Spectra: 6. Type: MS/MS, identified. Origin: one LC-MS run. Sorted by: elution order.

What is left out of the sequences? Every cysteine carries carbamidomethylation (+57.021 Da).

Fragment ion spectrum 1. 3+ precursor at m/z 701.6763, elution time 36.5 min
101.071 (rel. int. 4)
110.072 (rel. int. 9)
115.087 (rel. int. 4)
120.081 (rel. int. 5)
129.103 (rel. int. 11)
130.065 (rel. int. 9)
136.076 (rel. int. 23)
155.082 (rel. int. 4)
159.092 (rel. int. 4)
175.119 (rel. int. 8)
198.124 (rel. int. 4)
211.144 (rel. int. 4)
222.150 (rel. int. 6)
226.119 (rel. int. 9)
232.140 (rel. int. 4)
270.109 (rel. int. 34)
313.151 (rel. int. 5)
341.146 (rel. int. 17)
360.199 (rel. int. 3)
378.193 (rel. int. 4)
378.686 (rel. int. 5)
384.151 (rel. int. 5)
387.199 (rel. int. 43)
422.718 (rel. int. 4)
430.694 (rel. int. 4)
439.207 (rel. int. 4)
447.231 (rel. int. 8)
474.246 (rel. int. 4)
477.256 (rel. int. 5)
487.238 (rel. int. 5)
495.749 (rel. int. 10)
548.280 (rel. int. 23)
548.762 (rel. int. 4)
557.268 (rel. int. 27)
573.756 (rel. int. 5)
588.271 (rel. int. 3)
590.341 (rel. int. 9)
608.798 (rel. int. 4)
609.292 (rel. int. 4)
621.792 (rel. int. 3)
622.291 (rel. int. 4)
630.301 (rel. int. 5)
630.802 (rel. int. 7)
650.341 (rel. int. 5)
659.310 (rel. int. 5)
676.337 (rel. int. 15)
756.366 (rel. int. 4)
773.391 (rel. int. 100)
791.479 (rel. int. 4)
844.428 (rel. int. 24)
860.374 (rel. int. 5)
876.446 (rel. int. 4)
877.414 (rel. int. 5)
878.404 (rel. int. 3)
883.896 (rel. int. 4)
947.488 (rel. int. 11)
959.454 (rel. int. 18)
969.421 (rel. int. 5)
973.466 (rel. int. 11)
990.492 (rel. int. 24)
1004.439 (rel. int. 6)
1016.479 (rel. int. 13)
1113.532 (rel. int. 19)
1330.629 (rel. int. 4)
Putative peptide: LPQ(+0.98)HRGWNPGDAPQTSQGR 0.85 / LPQHRGWN(+0.98)PGDAPQTSQGR 0.10
The doubt is over which residue is modified.
Modified residues: deamidation on Q3 | Intensity explained: 76% | Protein: Zinc finger protein 276 (ZNF276, Q8N554)
Assignments, taking the likeliest candidate: imm Q 101.071 | imm H 110.072 | internal PG 155.082 | imm W 159.092 | y1 175.119 | internal PQ-CO 198.124 | b2 211.144 | internal PQ 226.119 | y2 232.140 | internal PGD 270.109 | internal PGDA 341.146 | y3 360.199 | y7-H2O++ 378.193 | y7-NH3++ 378.686 | internal NPGD 384.151 | y7++ 387.199 | y8++ 422.718 | y4 447.231 | b8-NH3++ 487.238 | b8++ 495.749 | y5 548.280 | y11++ 557.268 | b11-NH3++ 621.792 | b11-NH3++ iso1 622.291 | b11++ 630.301 | b11++ iso1 630.802 | y6-NH3 659.310 | y6 676.337 | y7-NH3 756.366 | y7 773.391 | y8 844.428 | b7 876.446 | y9 959.454 | b8-NH3 973.466 | b8 990.492 | y10 1016.479 | y11 1113.532 | b12 1330.629

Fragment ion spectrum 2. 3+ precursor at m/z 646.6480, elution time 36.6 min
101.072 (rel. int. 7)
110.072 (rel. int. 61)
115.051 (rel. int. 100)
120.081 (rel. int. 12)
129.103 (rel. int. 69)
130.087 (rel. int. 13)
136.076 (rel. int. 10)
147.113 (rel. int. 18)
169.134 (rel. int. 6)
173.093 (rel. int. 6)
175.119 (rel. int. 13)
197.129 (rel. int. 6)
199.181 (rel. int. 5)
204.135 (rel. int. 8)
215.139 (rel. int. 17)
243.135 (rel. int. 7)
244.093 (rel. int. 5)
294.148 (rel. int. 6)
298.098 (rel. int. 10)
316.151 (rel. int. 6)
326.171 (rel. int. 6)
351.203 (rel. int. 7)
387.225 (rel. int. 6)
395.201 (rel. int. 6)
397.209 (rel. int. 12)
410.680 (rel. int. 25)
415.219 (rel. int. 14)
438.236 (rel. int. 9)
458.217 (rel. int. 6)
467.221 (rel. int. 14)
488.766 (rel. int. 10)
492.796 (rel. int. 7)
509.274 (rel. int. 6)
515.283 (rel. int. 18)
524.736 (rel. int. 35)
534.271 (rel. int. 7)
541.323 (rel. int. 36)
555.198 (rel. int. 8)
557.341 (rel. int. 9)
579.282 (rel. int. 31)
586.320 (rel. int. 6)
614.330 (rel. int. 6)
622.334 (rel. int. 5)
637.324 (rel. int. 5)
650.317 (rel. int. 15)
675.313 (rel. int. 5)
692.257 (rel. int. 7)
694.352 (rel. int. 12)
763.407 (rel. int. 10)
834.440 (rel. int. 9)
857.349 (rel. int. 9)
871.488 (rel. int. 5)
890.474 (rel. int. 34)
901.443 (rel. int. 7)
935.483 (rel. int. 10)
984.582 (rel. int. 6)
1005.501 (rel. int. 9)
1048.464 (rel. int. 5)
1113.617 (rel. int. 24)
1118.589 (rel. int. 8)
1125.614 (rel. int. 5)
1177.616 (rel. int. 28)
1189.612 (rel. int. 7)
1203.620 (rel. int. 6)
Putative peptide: HCQEHKLDPVNAASFGK 0.99
Modified residues: only the fixed ones | Intensity explained: 44%
Assignments: imm Q 101.072 | imm H 110.072 | imm F 120.081 | y1-H2O 129.103 | y1-NH3 130.087 | y1 147.113 | y2 204.135 | b2 298.098 | internal LDP 326.171 | y3 351.203 | internal EHK 395.201 | b6++ 410.680 | y4 438.236 | b7-H2O++ 458.217 | b7++ 467.221 | y5 509.274 | b8++ 524.736 | b4 555.198 | b5 692.257 | y7 694.352 | y9 890.474 | y10 1005.501 | b8 1048.464 | y11 1118.589

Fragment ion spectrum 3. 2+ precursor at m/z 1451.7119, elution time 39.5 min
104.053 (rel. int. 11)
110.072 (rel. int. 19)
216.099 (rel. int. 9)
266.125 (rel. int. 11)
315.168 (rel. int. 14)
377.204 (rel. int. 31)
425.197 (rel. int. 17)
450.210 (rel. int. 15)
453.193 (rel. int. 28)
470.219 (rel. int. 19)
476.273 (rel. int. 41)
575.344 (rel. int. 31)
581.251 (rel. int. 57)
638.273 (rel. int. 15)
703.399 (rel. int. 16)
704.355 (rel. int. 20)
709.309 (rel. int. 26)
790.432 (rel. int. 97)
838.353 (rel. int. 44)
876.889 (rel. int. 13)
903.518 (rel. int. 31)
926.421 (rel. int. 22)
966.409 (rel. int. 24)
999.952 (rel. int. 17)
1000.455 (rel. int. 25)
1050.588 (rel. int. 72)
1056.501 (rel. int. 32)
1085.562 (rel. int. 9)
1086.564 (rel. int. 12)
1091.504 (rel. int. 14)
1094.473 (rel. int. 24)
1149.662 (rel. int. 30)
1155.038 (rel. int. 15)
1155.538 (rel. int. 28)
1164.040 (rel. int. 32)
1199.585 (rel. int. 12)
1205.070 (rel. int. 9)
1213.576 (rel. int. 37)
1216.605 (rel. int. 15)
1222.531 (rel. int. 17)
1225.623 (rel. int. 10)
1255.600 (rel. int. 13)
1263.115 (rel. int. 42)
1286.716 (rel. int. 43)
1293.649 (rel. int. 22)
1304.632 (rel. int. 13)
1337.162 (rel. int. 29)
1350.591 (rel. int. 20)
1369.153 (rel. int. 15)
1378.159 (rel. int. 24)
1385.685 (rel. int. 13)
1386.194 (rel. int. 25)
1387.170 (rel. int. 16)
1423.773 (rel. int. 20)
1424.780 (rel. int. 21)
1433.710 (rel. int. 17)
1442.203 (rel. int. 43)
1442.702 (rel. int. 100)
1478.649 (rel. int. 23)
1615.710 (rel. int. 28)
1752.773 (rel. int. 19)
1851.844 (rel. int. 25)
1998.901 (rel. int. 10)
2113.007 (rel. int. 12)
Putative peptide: MPSHQGAEQQQQQHHVFISQVVTEK isolated at M+1 0.90
Modified residues: none | Intensity explained: 91% | Protein: Protein transport protein Sec31A (SEC31A, O94979)
Assignments: imm M 104.053 | imm H 110.072 | internal SQ 216.099 | internal HQ 266.125 | internal SQV 315.168 | y3 377.204 | a4 425.197 | internal PSHQ 450.210 | b4 453.193 | y4 476.273 | y5 575.344 | b5 581.251 | b6 638.273 | y6 703.399 | b7 709.309 | y7 790.432 | b8 838.353 | b15++ 876.889 | y8 903.518 | b16++ 926.421 | b9 966.409 | b17++ 999.952 | b17++ iso1 1000.455 | y9 1050.588 | b18++ 1056.501 | b19-NH3++ 1091.504 | b10 1094.473 | y10 1149.662 | b20-H2O++ 1155.038 | b20-NH3++ 1155.538 | b20++ 1164.040 | b21-NH3++ 1205.070 | b21++ 1213.576 | y21-NH3++ 1216.605 | b11 1222.531 | b22++ 1263.115 | y11 1286.716 | y22++ 1293.649 | b23-H2O++ 1304.632 | y23++ 1337.162 | b12 1350.591 | b24-H2O++ 1369.153 | b24++ 1378.159 | y24++ 1385.685 | y24++ iso1 1386.194 | y12 1423.773 | y12 iso1 1424.780 | p-H2O++ 1442.203 | p-NH3++ 1442.702 | b13 1478.649 | b14 1615.710 | b15 1752.773 | b16 1851.844 | b17 1998.901

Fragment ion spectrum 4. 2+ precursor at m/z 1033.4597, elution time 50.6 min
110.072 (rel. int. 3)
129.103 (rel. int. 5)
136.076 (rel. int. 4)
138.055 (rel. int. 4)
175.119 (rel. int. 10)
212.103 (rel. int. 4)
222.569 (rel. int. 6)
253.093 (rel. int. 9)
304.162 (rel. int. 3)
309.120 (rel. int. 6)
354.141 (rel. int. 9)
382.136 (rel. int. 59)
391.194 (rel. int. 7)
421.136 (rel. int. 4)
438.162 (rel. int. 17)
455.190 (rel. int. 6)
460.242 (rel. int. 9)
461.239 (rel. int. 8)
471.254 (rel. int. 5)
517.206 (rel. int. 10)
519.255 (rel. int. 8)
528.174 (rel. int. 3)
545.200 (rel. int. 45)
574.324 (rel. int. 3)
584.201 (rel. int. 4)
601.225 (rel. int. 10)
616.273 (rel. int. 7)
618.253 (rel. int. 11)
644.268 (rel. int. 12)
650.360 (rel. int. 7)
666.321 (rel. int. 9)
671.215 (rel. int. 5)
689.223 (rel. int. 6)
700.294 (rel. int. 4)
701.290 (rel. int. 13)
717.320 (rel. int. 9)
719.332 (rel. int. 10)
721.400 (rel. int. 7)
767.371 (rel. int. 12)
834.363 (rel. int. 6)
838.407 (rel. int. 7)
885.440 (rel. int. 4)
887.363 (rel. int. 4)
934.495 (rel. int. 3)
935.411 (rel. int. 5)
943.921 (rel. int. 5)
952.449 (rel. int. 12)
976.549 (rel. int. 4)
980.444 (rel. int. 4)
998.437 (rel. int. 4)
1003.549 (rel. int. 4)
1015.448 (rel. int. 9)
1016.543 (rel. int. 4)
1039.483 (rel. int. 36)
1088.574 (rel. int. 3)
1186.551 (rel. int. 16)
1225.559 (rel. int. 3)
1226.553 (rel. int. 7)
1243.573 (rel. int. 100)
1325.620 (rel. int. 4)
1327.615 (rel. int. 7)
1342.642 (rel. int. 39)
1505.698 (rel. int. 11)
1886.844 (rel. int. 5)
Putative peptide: (+42.01)-M(+15.99)AGNEYVGFSNATFQSER 0.90
Modified residues: acetylation on the N-terminus and oxidation on M1 | Intensity explained: 43% | Protein: Glutaminase kidney isoform, mitochondrial (GLS, O94925)
Assignments: imm Y 136.076 | y1 175.119 | y2 304.162 | y3 391.194 | y4 519.255 | y5 666.321 | y6 767.371 | y7 838.407 | y8 952.449 | y9 1039.483 | y10 1186.551 | y11-H2O 1225.559 | y11-NH3 1226.553 | y11 1243.573 | y12-NH3 1325.620 | y12 1342.642 | y13 1505.698

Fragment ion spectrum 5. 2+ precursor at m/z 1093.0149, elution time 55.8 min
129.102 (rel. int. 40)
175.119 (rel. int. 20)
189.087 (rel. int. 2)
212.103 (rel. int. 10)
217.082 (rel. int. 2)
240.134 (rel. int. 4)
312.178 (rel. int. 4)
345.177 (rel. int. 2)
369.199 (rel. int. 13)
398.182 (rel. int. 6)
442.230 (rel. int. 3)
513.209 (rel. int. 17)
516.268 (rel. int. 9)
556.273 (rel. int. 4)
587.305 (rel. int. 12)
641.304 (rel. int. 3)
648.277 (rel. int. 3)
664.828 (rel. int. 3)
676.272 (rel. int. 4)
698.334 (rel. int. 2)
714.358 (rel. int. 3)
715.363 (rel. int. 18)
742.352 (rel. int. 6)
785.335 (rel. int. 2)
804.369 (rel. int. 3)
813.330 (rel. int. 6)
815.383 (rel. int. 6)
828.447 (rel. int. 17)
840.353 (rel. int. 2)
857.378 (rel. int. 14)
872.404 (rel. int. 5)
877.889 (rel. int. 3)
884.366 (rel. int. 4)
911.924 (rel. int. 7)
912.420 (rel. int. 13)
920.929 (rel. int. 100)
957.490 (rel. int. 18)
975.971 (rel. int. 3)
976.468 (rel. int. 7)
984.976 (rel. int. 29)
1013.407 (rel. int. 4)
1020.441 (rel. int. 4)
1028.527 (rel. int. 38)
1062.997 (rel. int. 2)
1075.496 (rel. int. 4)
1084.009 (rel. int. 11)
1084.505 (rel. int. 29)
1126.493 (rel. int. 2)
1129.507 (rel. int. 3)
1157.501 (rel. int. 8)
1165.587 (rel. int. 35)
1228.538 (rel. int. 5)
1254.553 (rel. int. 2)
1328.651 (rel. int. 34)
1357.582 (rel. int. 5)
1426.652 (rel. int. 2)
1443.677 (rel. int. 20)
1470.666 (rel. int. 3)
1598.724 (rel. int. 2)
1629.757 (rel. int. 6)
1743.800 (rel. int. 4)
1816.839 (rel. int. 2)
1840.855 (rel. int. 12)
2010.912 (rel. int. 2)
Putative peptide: SEKPNWDYHAEIQAFGHR 0.99
Modified residues: none | Intensity explained: 89% | Protein: Large ribosomal subunit protein mL44 (MRPL44, Q9H9J2)
Assignments: y1 175.119 | a2 189.087 | internal PN 212.103 | b2 217.082 | y2 312.178 | b3 345.177 | y3 369.199 | internal PNW 398.182 | b4 442.230 | internal PNWD 513.209 | y4 516.268 | b5 556.273 | y5 587.305 | y11++ 664.828 | internal PNWDY 676.272 | y6-NH3 698.334 | a6 714.358 | y6 715.363 | b6 742.352 | internal PNWDYH 813.330 | y13++ 815.383 | y7 828.447 | b7-NH3 840.353 | b7 857.378 | y14++ 872.404 | y15-H2O++ 911.924 | y15-NH3++ 912.420 | y15++ 920.929 | y8 957.490 | y16-H2O++ 975.971 | y16-NH3++ 976.468 | y16++ 984.976 | b8 1020.441 | y9 1028.527 | p-H2O++ 1084.009 | p-NH3++ 1084.505 | a9 1129.507 | b9 1157.501 | y10 1165.587 | b10 1228.538 | y11 1328.651 | b11 1357.582 | y12-NH3 1426.652 | y12 1443.677 | b12 1470.666 | b13 1598.724 | y13 1629.757 | y14 1743.800 | b15 1816.839 | y15 1840.855 | b17 2010.912

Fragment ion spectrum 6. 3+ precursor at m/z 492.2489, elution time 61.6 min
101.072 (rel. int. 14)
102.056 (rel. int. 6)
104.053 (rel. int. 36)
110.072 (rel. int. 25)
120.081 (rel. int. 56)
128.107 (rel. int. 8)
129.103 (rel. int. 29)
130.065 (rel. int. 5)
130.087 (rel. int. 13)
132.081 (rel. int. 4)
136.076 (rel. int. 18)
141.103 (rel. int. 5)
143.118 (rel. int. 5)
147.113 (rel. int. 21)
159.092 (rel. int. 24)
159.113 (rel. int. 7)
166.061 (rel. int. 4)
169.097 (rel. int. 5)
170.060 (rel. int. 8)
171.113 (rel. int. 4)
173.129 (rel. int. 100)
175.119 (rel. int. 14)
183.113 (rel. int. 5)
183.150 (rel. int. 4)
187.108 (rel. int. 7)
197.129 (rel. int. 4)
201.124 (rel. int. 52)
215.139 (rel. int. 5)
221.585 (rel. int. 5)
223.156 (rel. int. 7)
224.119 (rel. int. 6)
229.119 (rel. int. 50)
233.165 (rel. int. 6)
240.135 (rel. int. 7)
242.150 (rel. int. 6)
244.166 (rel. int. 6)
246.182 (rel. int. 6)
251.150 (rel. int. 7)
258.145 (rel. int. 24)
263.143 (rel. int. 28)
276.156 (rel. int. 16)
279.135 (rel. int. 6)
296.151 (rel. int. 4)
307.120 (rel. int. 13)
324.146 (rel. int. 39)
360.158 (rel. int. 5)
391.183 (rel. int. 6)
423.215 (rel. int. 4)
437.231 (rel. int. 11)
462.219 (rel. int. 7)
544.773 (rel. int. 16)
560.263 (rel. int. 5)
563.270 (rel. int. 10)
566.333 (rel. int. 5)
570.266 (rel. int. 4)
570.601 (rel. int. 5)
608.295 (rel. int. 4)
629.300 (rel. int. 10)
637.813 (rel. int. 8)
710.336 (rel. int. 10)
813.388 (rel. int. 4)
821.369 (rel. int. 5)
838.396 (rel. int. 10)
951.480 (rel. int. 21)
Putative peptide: TVWHIQFTADEK 0.99
Modified residues: none | Intensity explained: 65% | Protein: Apoptotic protease-activating factor 1 (APAF1, O14727)
Assignments: imm Q 101.072 | imm E 102.056 | imm H 110.072 | imm F 120.081 | y1-H2O 129.103 | y1-NH3 130.087 | y1 147.113 | imm W 159.092 | a2 173.129 | b2-H2O 183.113 | b2 201.124 | internal HI-CO 223.156 | internal IQ 242.150 | internal HI 251.150 | y2-H2O 258.145 | y2 276.156 | internal WH-CO 296.151 | internal WH 324.146 | y3 391.183 | internal VWH 423.215 | internal WHI 437.231 | y4 462.219 | y9++ 544.773 | y5 563.270 | y10-NH3++ 629.300 | y10++ 637.813 | y6 710.336 | y7-NH3 821.369 | y7 838.396 | y8 951.480

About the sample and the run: Derived from Homo sapiens. Sample details: material: bladder tissue; method: LC-MS/MS, Q Exactive HF. The digestion used trypsin. The technique used to fragment the peptides was HCD.